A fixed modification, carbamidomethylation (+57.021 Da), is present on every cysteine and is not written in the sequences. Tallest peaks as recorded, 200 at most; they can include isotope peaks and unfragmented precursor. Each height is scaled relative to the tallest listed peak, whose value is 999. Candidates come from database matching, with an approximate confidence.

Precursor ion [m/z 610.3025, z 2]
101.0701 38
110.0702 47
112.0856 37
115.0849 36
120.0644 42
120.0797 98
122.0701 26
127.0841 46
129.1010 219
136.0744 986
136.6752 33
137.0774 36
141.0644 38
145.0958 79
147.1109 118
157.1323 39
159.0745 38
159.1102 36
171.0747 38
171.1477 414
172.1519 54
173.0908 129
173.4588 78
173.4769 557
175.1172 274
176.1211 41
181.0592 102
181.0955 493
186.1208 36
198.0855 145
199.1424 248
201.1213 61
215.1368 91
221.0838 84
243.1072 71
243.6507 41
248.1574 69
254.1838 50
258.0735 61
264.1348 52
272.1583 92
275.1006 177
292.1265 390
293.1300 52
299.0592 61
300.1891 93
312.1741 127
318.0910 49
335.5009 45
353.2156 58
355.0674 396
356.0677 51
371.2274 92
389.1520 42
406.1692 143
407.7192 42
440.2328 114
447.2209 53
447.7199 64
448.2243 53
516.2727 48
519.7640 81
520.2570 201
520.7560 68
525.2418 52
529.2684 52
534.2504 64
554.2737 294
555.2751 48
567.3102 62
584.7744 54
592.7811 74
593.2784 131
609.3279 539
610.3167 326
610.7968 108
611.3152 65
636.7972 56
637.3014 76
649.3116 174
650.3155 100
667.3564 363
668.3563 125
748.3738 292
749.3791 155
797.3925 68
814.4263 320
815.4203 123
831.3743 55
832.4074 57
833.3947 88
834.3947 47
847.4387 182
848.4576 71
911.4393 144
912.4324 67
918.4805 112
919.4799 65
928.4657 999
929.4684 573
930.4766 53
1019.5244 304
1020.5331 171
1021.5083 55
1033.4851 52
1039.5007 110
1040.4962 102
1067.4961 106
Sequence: YQNFLNQHR (99%)
Mass error: +0.9 ppm
Explained intensity: 42%
Backbone bonds with an ion: 7 of 8
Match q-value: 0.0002
Source protein: Ribonuclease-like 3 (H4Q32_023962, A0ABQ8LB04)
Species: Labeo rohita
Residues whose order the peaks leave open: Y1-Q2
What each peak is:
- immonium Q, 101.0701
- immonium H, 110.0702
- immonium R-NH3, 112.0856
- immonium F, 120.0797
- immonium Y, 136.0744
- immonium Y iso1, 137.0774
- y1, 175.1172
- y1 iso1, 176.1211
- internal QN, 243.1072
- a2, 264.1348
- b2-NH3, 275.1006
- b2, 292.1265
- b2 iso1, 293.1300
- y2, 312.1741
- b3, 406.1692
- y6^2, 407.7192
- y3, 440.2328
- y8-NH3^2, 520.2570
- y8-NH3^2 iso1, 520.7560
- y4, 554.2737
- y4 iso1, 555.2751
- y5, 667.3564
- y5 iso1, 668.3563
- y6-NH3, 797.3925
- y6, 814.4263
- y7-NH3, 911.4393
- y7, 928.4657
- y7 iso1, 929.4684
- y7 iso2, 930.4766
- y8-NH3, 1039.5007
- y8-NH3 iso1, 1040.4962

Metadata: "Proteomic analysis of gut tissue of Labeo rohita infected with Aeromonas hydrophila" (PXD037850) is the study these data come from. Species sampled: Labeo rohita. Sample details: material: intestine tissue; treatment: vehicle (PBS injection); time: 48 hours post infection. The digestion used trypsin. The fragmentation method was HCD, and the measurements were made on Orbitrap Fusion.